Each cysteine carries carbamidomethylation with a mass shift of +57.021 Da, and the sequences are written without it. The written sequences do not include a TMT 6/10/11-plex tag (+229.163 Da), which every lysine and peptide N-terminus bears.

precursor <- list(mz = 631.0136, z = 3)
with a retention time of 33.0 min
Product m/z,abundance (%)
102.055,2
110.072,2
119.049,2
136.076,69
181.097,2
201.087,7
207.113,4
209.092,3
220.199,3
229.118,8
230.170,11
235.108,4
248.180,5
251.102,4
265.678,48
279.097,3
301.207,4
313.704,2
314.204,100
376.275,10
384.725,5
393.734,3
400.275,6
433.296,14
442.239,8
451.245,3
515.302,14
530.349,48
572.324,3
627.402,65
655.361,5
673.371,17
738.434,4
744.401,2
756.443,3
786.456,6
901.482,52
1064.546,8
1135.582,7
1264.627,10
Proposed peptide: AVDGTLDYAEPPGK, almost certain, 99%
Chemical formula: C79[13C]8H137N17[15N]2O27
Bonds covered: 13 of 13
Taxon: Oceanidesulfovibrio marinus
Neutral mass: 1890.019 Da
Assigned peaks:
y4++ 314.204
Y immonium 136.076
y4 627.402
b7 901.482
y3++ 265.678
y3 530.349
b5 673.371
y2 433.296
b3 515.302
intact tag 230.170
y1 376.275
b10 1264.627
int(LD) 229.118
b8 1064.546
int(AE) 201.087
b9 1135.582
b6 786.456
b2 400.275
b5-H2O 655.361
b1 301.207
int(DY-CO) 251.102
y5-H2O 738.434
int(YA) 235.108
int(YA-CO) 207.113
b4 572.324
y5 756.443
int(DY) 279.097
E immonium 102.055

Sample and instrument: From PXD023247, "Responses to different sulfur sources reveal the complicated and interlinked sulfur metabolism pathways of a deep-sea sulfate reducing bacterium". The analysed material came from Oceanidesulfovibrio marinus. Conditions of this sample: run type: fraction series; strain: CS1; material: cells. Digested with trypsin. MS2 spectra: HCD, acquired on Q Exactive Plus.